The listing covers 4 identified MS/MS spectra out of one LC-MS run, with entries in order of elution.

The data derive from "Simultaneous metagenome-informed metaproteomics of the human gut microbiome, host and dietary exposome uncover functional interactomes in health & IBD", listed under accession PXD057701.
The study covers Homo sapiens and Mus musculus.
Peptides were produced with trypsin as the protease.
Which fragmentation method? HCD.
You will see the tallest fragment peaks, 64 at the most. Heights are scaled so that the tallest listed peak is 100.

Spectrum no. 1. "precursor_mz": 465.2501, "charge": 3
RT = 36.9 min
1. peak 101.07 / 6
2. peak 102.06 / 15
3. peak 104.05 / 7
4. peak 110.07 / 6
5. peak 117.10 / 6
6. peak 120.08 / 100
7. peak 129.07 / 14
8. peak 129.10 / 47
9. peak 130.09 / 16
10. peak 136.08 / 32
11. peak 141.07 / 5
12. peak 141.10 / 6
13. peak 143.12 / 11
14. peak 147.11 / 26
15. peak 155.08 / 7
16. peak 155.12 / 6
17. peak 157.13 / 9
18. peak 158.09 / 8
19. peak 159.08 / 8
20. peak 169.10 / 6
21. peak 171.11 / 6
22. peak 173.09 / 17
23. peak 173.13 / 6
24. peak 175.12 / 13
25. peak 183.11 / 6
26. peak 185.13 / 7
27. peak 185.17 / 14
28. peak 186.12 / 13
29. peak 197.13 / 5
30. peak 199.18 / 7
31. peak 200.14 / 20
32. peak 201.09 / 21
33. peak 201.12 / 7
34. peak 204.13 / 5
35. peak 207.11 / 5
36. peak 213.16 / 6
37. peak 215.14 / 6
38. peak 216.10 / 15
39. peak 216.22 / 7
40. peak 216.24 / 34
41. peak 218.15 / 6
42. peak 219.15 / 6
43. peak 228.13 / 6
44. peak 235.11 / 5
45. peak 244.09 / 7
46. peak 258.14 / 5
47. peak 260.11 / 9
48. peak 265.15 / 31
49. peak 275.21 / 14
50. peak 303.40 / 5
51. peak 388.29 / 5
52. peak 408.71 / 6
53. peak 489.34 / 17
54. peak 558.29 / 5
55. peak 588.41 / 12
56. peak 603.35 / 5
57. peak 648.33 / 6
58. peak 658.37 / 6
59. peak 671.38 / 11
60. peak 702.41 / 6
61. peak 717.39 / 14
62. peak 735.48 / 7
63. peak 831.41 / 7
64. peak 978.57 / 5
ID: TNAENEFVTIKK
Chance of being right: 0.99
Next best: n/a
Modifications: none | Error: +2.6 ppm | Matched intensity: 36% | Bond coverage: 8 of 11 | Neutral mass: 1392.728 Da | Order taken from the database: T1-N2, A3-E4, N5-E6
Peak identities:
147.11	y1
275.21	y2
388.29	y3
489.34	y4
588.41	y5
735.48	y6
978.57	y8
216.10	b2
129.10	y1-H2O
130.09	y1-NH3
102.06	imm. E
120.08	imm. F

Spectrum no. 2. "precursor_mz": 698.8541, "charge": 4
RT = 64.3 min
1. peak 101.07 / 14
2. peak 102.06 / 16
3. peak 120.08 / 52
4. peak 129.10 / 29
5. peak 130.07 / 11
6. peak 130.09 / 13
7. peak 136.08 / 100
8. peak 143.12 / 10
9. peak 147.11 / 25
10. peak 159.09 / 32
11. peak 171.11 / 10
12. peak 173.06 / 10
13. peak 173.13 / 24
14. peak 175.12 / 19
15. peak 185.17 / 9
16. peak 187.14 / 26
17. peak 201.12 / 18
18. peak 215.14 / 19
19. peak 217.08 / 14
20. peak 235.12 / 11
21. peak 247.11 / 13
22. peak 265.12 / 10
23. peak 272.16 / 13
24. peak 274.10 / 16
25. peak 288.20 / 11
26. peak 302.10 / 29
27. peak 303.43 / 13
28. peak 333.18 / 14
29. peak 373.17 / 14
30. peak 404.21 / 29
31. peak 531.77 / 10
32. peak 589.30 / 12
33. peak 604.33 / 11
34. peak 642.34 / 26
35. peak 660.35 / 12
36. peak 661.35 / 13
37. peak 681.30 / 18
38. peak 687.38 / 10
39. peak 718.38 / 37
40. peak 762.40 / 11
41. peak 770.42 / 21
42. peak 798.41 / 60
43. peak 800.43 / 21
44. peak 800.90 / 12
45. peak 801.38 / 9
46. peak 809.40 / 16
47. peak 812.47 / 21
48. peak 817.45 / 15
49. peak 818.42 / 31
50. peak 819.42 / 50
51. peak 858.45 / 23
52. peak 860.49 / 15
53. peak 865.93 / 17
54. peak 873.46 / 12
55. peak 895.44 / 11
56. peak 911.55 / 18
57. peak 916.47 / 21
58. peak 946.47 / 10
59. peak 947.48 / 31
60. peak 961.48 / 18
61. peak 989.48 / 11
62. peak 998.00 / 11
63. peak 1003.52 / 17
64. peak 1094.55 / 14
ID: LRAEGDGVYTLNDEKQWVNTVAGEK
Chance of being right: 0.90
Next best: n/a
Modifications: none | Error: +3.4 ppm | Matched intensity: 61% | Bond coverage: 11 of 24 | Neutral mass: 2791.387 Da | Order taken from the database: L1-V8, N12-Q16, T20-V21, G23-E24
Peak identities:
147.11	y1
333.18	y3
404.21	y4
604.33	y6
718.38	y7
817.45	y8
1003.52	y9
809.40	y14²⁺
865.93	y15²⁺
916.47	y16²⁺
998.00	y17²⁺
798.41	b8
961.48	b9
531.77	b10²⁺
895.44	b16²⁺
129.10	y1-H2O
130.09	y1-NH3
130.07	y2-NH3²⁺
800.90	y14-NH3²⁺
989.48	y17-NH3²⁺
770.42	a8
143.12	int(VA-CO)
171.11	int(VA)
173.06	int(GD)
173.13	int(TV-CO)
187.14	int(TL-CO)
201.12	int(TV)
215.14	int(TL)
247.11	int(YT-H2O)
265.12	int(YT)
272.16	int(TVA)
302.10	int(EGD)
373.17	int(DEK)
101.07	imm. Q
102.06	imm. E
136.08	imm. Y
159.09	imm. W

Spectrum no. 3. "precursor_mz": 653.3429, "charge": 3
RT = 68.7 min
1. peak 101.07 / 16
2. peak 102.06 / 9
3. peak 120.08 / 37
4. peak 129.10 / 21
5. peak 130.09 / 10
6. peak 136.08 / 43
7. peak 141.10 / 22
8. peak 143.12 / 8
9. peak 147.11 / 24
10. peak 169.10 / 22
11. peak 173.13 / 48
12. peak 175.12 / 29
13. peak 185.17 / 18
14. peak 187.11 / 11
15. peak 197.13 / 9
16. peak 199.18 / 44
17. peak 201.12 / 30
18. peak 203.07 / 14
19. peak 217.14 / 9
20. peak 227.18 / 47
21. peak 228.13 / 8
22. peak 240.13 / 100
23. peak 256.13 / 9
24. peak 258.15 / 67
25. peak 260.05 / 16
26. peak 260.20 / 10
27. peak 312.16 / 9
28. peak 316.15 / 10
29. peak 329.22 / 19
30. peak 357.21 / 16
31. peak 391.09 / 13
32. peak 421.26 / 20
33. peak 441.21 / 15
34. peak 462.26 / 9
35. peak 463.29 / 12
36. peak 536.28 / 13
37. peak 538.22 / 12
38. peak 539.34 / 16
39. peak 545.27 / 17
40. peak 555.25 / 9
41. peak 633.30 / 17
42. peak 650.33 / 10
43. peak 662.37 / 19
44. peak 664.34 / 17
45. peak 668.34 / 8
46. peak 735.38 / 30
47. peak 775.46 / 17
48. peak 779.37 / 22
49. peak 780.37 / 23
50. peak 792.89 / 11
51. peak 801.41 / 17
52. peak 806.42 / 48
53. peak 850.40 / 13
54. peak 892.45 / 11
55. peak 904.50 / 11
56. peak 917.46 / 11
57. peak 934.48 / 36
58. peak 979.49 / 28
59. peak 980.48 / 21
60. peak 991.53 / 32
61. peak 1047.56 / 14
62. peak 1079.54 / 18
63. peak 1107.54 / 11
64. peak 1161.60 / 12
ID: GSLVPASNANLQAAQDFVR
Chance of being right: 0.99
Next best: n/a
Modifications: none | Error: +2.6 ppm | Matched intensity: 41% | Bond coverage: 11 of 18 | Neutral mass: 1957.007 Da | Order taken from the database: G1-L3, P5-A9, F17-V18
Peak identities:
175.12	y1
421.26	y3
536.28	y4
664.34	y5
735.38	y6
806.42	y7
934.48	y8
1047.56	y9
1161.60	y10
801.41	y15²⁺
258.15	b3
357.21	b4
917.46	y8-NH3
792.89	y15-NH3²⁺
240.13	b3-H2O
329.22	a4
256.13	int(PAS)
441.21	int(PASNA)
555.25	int(PASNAN)
101.07	imm. Q
120.08	imm. F

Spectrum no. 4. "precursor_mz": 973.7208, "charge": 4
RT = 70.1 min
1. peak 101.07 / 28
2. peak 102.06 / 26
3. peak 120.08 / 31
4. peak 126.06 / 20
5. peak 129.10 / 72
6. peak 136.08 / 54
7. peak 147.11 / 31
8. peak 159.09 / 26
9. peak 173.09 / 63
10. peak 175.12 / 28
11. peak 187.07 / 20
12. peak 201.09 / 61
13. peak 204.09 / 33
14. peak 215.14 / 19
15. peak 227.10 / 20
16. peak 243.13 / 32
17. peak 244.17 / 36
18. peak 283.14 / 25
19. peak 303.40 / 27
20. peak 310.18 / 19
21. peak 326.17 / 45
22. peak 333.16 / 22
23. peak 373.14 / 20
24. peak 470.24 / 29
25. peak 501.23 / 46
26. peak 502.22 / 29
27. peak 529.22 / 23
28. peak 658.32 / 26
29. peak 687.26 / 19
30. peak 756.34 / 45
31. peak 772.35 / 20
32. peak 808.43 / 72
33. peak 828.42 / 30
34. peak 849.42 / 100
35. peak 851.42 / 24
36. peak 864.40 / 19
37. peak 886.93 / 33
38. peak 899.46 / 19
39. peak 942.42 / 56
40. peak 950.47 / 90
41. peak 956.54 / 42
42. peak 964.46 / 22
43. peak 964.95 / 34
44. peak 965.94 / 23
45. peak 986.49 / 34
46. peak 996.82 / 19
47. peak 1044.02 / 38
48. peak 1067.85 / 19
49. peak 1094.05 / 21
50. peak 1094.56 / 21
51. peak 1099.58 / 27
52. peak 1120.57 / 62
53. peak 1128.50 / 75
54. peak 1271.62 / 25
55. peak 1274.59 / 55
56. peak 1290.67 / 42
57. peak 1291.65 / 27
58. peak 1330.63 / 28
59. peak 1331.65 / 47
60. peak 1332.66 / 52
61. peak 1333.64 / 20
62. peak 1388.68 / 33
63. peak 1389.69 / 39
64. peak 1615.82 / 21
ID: AEGDGVYTLNDEKQWVNTVAGEKLPEC(cam)EAVC(cam)GKPK
Chance of being right: 0.90
Next best: n/a
Modifications: carbamidomethylation on C27 and carbamidomethylation on C31 | Error: +2.2 ppm | Matched intensity: 26% | Bond coverage: 9 of 34 | Neutral mass: 3890.854 Da | Order taken from the database: A1-E2, G3-D4, G5-V6, Y7-V16, N17-V19, G21-L24, P25-K33
Peak identities:
147.11	y1
244.17	y2
1274.59	y11
851.42	y15²⁺
886.93	y16²⁺
1044.02	y19²⁺
201.09	b2
373.14	b4
529.22	b6
129.10	y1-H2O
173.09	a2
101.07	imm. Q
102.06	imm. E
136.08	imm. Y
159.09	imm. W